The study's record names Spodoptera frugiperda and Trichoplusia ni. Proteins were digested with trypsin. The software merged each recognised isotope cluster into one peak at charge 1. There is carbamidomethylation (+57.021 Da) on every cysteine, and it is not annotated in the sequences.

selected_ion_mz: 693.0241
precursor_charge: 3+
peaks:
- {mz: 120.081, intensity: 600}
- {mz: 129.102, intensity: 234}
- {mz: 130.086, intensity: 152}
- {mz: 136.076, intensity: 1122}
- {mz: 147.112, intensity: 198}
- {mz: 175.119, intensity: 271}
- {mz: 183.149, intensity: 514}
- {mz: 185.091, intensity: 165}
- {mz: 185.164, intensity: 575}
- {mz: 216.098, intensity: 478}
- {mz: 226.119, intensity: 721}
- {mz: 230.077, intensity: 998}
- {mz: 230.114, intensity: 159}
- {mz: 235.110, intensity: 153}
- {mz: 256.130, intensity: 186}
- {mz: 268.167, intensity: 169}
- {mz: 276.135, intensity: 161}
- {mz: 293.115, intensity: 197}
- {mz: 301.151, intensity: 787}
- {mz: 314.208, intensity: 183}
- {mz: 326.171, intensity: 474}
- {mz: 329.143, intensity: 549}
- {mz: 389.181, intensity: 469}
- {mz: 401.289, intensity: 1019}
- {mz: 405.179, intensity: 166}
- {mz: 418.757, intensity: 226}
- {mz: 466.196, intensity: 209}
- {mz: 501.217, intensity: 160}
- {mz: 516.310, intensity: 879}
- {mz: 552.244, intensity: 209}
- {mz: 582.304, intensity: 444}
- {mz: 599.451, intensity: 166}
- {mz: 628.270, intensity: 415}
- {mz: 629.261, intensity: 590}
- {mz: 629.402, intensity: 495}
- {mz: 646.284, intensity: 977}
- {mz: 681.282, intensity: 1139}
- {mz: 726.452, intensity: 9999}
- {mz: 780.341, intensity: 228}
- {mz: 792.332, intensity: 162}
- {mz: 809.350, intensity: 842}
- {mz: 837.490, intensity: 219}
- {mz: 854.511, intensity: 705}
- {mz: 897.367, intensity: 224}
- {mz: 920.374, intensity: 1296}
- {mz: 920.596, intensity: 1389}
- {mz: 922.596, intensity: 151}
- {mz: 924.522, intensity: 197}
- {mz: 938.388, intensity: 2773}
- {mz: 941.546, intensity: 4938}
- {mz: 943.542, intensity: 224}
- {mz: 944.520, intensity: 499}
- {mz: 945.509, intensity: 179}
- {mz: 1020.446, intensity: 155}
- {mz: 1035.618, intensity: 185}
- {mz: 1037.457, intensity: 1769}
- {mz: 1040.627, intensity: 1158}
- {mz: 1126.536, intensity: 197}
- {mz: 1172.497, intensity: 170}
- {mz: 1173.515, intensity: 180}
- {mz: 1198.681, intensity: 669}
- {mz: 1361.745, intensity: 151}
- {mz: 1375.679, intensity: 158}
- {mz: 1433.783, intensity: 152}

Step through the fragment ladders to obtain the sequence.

Precursor at m/z 693.0241 and 3+, hence neutral mass 2076.050 Da.

y series, read from the C-terminus, starting from water plus a proton (19.018):
y1 175.119: +156.101 = R
y3 401.289: +226.170 = a mass that would fit L/I + L/I
y4 516.310: +115.021 = D
y5 629.402: +113.092 = L/I
y6 726.452: +97.050 = P
y7 854.511: +128.059 = Q
y8 941.546: +87.035 = S
y9 1040.627: +99.081 = V
The whole peptide (MH+) lies 1036.43 above the last y ion, matching an unread stretch

b series, N-terminal residue first, counted from a proton (1.007):
b? 646.284: +645.277 = an unread stretch
b? 809.350: +163.066 = Y
b? 938.388: +129.038 = E
b? 1037.457: +99.069 = V

Partial sequence: <645.277>YEVVSQPLD<226.170>R. Mass does not tell L from I, so L stands for either.

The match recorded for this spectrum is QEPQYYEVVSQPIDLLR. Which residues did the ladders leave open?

Gap 645.277 -> QEPQY (645.276)
Gap 226.170 -> LL (226.168)
Total: 2076.053 Da calculated, 2076.050 Da from the precursor.

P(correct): 99%
Identified fragments:
| m/z | ion |
|---|---|
| 136.076 | imm Y |
| 175.119 | y1 |
| 216.098 | internal SQ |
| 226.119 | internal PQ |
| 230.114 | a2 |
| 293.115 | internal YE |
| 326.171 | internal PID |
| 389.181 | internal PQY |
| 401.289 | y3 |
| 418.757 | y7-H2O^2 |
| 466.196 | b4-NH3 |
| 516.310 | y4 |
| 552.244 | internal PQYY |
| 628.270 | b5-H2O |
| 629.261 | b5-NH3 |
| 629.402 | y5 |
| 646.284 | b5 |
| 726.452 | y6 |
| 792.332 | b6-NH3 |
| 809.350 | b6 |
| 837.490 | y7-NH3 |
| 854.511 | y7 |
| 920.374 | b7-H2O |
| 924.522 | y8-NH3 |
| 938.388 | b7 |
| 941.546 | y8 |
| 1020.446 | b8-NH3 |
| 1037.457 | b8 |
| 1040.627 | y9 |